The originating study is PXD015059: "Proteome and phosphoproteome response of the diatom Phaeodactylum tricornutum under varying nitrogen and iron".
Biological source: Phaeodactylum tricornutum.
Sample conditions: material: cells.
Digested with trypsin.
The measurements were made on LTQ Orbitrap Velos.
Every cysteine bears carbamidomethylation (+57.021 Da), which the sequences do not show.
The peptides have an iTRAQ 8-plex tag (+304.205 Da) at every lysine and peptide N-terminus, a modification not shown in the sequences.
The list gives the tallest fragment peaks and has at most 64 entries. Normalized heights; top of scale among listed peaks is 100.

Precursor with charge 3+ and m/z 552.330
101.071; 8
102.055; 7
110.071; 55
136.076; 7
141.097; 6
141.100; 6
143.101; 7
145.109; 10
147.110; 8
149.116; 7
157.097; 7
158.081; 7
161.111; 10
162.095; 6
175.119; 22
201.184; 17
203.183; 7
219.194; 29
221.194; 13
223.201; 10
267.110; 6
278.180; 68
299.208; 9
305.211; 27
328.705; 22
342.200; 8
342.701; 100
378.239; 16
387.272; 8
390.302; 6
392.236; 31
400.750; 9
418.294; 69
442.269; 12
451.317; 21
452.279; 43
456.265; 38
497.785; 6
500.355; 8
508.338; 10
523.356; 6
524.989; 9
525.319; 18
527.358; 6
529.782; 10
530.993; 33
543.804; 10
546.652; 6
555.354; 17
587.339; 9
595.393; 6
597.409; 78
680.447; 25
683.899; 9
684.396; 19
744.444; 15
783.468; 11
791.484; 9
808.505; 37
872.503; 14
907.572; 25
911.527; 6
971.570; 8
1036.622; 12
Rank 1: IHEVQM[+15.9949]PLVIR
P(correct): 0.90
Formula: C67[13C]7H127N20[15N]O19S
Calculated mass: 1653.9543 Da
Intensity explained: 66%
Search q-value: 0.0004
Source protein: 5-histidylcysteine sulfoxide synthase (ovoA, A0A9E8IL83)
Measured neutral mass: 1653.968 Da
Assigned peaks: 342.701 is b3++; 597.409 is y5+; 418.294 is b1+; 278.180 is b2++; 110.071 is imm H; 456.265 is b5++; 808.505 is y7-CH4SO+; 530.993 is prec-CH4SO+++; 392.236 is b4++; 305.211 is tag ion; 907.572 is y8-CH4SO+; 680.447 is y6-CH4SO+; 175.119 is y1+; 684.396 is b3+; 555.354 is b2+; 744.444 is y6+; 872.503 is y7+; 783.468 is b4+; 529.782 is b6++; 299.208 is y5++; 500.355 is y4+; 971.570 is y8+; 387.272 is y3+; 101.071 is imm Q; 102.055 is imm E; 527.358 is a2+; 390.302 is a1+; 267.110 is int(HE); 546.652 is prec-NH3+++; 911.527 is b5+